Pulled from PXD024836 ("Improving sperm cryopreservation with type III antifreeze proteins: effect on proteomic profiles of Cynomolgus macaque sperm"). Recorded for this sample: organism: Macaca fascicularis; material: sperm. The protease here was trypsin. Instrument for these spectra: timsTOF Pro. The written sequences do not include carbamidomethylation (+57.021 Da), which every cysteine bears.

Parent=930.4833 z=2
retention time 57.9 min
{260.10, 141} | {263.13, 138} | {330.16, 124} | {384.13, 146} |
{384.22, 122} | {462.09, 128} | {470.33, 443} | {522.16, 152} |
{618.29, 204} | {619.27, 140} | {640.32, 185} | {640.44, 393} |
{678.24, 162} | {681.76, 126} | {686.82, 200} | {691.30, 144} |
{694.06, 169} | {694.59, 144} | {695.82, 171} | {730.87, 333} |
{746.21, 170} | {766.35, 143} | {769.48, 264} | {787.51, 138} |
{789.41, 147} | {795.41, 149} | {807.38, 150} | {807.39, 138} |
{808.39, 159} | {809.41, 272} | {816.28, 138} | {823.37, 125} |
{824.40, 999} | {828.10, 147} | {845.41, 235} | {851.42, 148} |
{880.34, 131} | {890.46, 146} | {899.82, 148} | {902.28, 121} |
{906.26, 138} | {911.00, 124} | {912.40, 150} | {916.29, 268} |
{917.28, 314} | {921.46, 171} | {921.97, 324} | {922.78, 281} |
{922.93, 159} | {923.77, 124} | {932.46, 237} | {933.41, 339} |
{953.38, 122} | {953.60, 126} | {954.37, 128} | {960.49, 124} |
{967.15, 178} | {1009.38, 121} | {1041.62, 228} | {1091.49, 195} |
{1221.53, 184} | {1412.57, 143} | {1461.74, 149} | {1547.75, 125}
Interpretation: VLTSGCDSSALEGLPLIK (good, 90%)
Mods: only the fixed ones
Chemical formula: C80H138N20O28S
Monoisotopic mass: 1858.9710 Da
Backbone bonds with an ion: 6 of 17
Order not shown by the fragments: V1-L2, T3-C6, D7-S9, A10-L11, G13-L14, P15-K18
Peaks accounted for: 470.33 -> y4; 618.29 -> b6; 640.44 -> y6; 769.48 -> y7; 824.40 -> y16(2+); 921.97 -> precursor-17(2+); 953.60 -> y9; 1091.49 -> b11